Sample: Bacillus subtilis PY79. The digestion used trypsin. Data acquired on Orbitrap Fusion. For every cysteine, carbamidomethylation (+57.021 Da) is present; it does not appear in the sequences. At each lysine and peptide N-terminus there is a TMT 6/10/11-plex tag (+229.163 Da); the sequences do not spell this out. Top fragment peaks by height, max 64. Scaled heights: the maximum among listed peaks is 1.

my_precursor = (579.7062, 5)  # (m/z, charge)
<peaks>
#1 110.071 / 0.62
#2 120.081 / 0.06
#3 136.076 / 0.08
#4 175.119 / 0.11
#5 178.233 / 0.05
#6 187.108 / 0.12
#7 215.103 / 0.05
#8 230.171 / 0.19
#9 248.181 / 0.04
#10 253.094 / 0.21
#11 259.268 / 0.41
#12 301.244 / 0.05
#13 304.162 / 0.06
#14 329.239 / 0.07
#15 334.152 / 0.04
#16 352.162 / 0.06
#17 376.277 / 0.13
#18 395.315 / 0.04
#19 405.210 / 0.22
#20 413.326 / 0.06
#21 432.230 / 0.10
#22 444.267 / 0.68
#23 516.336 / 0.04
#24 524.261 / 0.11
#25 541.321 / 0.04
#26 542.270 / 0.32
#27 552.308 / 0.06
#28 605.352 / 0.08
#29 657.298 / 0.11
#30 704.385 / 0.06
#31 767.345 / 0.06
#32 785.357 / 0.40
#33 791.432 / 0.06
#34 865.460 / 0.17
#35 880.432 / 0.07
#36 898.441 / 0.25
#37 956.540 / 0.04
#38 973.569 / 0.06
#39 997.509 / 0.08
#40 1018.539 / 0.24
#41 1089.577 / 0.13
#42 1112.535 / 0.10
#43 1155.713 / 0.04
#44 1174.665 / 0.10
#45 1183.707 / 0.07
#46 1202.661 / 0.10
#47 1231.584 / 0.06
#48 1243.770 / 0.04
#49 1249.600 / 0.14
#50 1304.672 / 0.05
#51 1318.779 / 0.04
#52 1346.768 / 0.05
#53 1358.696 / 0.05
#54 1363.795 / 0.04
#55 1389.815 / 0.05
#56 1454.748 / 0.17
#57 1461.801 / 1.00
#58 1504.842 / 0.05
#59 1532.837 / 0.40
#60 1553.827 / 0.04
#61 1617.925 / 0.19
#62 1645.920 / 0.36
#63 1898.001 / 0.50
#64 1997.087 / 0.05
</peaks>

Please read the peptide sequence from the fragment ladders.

The uncharged mass of the precursor at m/z 579.7062 (5+) is 2893.495 Da.

y series, C-terminal end first, starting from the mass of water plus a proton (19.018):
y1 175.119: +156.101 = R
y2 304.162: +129.043 = E
y3 405.210: +101.048 = T
y4 542.270: +137.060 = H
y5 657.298: +115.028 = D
y? 785.357: +128.059 = a gap consistent with Q, or A + G
y? 898.441: +113.084 = L/I
y? 997.509: +99.068 = V
y? 1112.535: +115.026 = D
y? 1249.600: +137.065 = H
Intact peptide (MH+) less the final y ion: 1644.90 = a gap (residues unknown)

The b series is read from the N-terminus and starts from a proton (1.007):
b1 329.239: +328.232 = V with the terminal +229.16
b2 444.267: +115.028 = D
b3 541.321: +97.054 = P
b4 704.385: +163.064 = Y
b6 973.569: +269.184 = a gap consistent with L/I + R
b8 1183.707: +210.138 = a gap consistent with L/I + P
b9 1346.768: +163.061 = Y
b10 1461.801: +115.033 = D
b11 1532.837: +71.036 = A
b12 1645.920: +113.083 = L/I
b14 1898.001: +252.081 = a gap consistent with D + H
b15 1997.087: +99.086 = V

What the steps support is VDPY[269.184][210.138]YDALHDVL[128.059]DHTER; they leave the rest open. Read L as L or I.

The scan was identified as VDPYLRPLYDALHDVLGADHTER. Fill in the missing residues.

Gap 269.184 -> LR (269.185)
Gap 210.138 -> PL (210.137)
Gap 128.059 -> GA (128.059)
Calculated mass 2893.493 Da; observed 2893.495 Da.

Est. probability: 99%
Fragment matches: 1461.801: b10, 444.267: b2, 110.071: imm H, 1898.001: b14, 1532.837: b11, 785.357: y7, 1645.920: b12, 542.270: y4, 898.441: y8, 405.210: y3, 253.094: int(HD), 1617.925: a12, 230.171: tag ion, 1249.600: y11, 187.108: int(DV-CO), 175.119: y1, 657.298: y5, 524.261: y4-H2O, 1112.535: y10, 136.076: imm Y, 997.509: y9, 880.432: y8-H2O, 329.239: b1, 1183.707: b8, 973.569: b6, 704.385: b4, 1231.584: y11-H2O, 767.345: y7-H2O, 352.162: int(HDV), 304.162: y2, 1504.842: a11, 1346.768: b9, 215.103: int(DV), 301.244: a1, 1997.087: b15, 1155.713: a8, 956.540: b6-NH3, 541.321: b3, 1318.779: a9